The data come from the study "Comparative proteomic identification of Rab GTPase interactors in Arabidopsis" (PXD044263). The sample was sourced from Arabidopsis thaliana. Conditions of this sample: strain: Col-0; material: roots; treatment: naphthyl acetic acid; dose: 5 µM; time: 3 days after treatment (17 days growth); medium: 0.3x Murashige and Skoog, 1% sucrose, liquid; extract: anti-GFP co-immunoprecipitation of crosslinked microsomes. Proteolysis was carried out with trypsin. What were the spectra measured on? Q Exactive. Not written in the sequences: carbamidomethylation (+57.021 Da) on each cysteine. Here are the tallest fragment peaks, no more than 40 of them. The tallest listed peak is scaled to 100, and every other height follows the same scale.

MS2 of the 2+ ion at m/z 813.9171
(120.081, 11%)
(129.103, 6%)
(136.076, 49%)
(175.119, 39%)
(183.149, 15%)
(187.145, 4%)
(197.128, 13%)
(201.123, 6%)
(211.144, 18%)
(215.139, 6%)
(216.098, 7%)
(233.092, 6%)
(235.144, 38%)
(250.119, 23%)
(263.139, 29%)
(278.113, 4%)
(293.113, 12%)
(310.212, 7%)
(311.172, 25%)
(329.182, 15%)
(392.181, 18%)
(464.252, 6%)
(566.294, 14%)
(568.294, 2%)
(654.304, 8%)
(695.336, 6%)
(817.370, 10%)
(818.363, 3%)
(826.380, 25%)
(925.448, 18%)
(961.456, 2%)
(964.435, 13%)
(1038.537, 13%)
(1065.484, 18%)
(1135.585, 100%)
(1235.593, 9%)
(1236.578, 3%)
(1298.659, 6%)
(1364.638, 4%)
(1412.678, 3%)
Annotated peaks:
y1 +R 175.119
y4 +YLD 566.294
y5 +E 695.336
y6 +M 826.380
y7 +V 925.448
y8 +L 1038.537
y9 +P 1135.585
y9++ 568.294
y10 +Y 1298.659
y11 +N 1412.678
b2 +LT 215.139
b3 +N 329.182
b2-H2O 197.128
b3-H2O 311.172
a2 187.145
PL-CO internal 183.149
PL internal 211.144
TN internal 216.098
NY-CO internal 250.119
NY internal 278.113
EY internal 293.113
PLV internal 310.212
YLD internal 392.181
immonium Y 136.076
Best match: LTNYPLVMEYLDR (99%)
Modifications: none
Chemical formula: C74H115N17O22S
Calculated monoisotopic mass: 1625.8123 Da
Intensity explained: 72%
Bonds covered: 9 of 12
Measured neutral mass: 1625.820 Da
Stretches of unproven order: L1-T2, Y10-D12